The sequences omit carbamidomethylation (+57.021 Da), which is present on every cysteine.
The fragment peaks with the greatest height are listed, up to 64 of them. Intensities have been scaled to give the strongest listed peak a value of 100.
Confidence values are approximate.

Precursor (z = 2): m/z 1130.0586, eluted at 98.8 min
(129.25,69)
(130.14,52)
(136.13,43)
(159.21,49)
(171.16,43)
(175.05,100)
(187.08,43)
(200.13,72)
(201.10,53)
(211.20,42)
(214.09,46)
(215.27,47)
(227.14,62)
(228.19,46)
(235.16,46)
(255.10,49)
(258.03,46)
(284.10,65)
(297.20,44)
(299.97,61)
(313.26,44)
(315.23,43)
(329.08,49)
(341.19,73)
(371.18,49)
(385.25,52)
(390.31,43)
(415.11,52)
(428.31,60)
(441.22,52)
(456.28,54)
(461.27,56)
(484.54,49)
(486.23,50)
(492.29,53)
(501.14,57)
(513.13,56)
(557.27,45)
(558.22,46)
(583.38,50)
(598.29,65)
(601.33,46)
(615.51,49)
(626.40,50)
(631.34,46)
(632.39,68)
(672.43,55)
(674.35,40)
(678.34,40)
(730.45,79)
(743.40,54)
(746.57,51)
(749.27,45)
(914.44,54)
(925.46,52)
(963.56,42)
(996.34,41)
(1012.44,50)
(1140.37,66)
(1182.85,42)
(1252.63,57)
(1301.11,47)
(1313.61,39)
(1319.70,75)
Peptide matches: {"AADDLDAIGVSADDTVVGLAASGR": 0.90}
Theoretical neutral mass: 2258.1026 Da; Error: +0.0 ppm; Backbone bonds with an ion: 9 of 23; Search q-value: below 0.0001; Protein match: N-acetylmuramic acid 6-phosphate etherase (murQ, A0QNX1); Protein positions: 120-143; Taxon: Mycolicibacterium smegmatis; Residues whose order the peaks leave open: A1-D3, D4-L5, I8-V16, G18-L19, A21-G23
Annotation:
mz,ion
175.05,y(1)
258.03,b(3)
390.31,y(4)
461.27,y(5)
486.23,b(5)
601.33,b(6)
631.34,y(7)
672.43,b(7)
730.45,y(8)

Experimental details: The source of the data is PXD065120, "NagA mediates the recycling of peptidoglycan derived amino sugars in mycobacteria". Derived from Mycolicibacterium smegmatis. Whole-cell proteomics of Mycobacterium smegmatis wild type and a nagA deletion mutant grown in 7H9 medium to mid-exponential phase. The study asks how loss of the GlcNAc-6-P deacetylase NagA changes cell wall related protein abundance. Sample conditions: material: whole cells; medium: Middlebrook 7H9; time: mid-exponential phase (OD600 0.8); genotype: wild type. Proteins were digested with trypsin. What were the spectra measured on? Orbitrap Fusion. Fragment tolerance: 0.5 m/z.